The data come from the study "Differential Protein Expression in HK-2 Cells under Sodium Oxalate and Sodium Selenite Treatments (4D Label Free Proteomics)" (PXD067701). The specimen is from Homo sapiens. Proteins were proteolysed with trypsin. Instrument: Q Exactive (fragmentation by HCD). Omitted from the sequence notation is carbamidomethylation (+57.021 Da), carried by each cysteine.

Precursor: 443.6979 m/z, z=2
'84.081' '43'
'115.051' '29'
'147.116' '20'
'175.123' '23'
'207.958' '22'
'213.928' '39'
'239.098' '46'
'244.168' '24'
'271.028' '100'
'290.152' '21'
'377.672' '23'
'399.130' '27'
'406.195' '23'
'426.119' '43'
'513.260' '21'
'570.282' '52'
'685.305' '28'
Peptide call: GGSDGGGSHR [90%]
Modifications: none; Chemical formula: C32H51N15O15; Bond coverage: 4 of 9; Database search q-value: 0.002; From protein: CD99 antigen (CD99, P14209); Location: 106-115; Organism: Homo sapiens; Neutral mass: 885.381 Da; Order taken from the database: G6-R10
Annotated peaks:
* 570.28 = y6
* 115.05 = b2
* 685.31 = y7
* 377.67 = y8-H2O 2+
* 513.26 = y5